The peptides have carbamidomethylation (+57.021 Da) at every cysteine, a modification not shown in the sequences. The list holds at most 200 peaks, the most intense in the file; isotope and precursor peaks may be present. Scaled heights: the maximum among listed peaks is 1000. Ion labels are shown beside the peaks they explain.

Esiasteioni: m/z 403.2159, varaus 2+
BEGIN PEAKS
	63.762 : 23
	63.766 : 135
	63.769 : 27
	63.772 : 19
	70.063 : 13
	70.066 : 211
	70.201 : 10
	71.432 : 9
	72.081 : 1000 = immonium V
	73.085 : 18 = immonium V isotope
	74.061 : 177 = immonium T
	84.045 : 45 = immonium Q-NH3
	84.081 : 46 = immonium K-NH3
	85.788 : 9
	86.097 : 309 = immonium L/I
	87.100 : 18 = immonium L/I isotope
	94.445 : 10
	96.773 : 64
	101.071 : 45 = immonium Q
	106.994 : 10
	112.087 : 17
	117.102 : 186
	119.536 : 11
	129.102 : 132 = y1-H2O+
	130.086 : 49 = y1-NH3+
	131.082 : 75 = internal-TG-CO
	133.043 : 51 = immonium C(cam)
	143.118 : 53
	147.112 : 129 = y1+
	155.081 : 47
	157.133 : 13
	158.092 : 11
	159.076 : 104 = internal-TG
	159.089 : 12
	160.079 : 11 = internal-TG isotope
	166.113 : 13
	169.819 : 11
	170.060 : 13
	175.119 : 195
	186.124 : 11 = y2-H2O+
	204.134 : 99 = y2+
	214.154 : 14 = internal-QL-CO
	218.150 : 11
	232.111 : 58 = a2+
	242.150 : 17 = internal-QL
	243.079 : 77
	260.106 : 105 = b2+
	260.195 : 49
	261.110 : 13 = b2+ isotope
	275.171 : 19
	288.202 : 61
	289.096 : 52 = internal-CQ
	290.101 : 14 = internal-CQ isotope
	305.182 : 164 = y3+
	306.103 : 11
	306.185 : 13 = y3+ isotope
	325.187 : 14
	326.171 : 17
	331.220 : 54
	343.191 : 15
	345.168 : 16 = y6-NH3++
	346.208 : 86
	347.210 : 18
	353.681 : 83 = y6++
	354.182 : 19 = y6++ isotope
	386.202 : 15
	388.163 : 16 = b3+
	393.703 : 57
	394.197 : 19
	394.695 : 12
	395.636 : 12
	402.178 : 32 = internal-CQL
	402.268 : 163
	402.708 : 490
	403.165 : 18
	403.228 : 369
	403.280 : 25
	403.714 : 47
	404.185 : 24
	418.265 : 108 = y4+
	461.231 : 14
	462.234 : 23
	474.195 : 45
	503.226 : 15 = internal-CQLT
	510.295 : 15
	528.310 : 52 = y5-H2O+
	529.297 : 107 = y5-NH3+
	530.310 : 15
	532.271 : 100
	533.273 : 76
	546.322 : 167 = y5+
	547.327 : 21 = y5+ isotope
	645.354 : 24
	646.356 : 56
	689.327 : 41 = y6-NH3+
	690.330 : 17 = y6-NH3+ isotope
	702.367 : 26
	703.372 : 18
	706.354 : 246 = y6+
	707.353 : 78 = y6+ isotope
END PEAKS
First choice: VCQLTGK (confidence 99%)
Modifications: only the fixed ones
Chemical formula: C33H60N10O11S
Mass error: +1.1 ppm
Share of listed intensity explained: 54%
Bond coverage: 6 of 6
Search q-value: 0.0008

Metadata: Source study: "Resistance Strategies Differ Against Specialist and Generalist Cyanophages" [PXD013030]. Conditions of this sample: organism: Synechococcus; treatment: cyanophage infection. Proteins were subjected to digestion with trypsin. The fragmentation method was HCD, and the measurements were made on Q Exactive.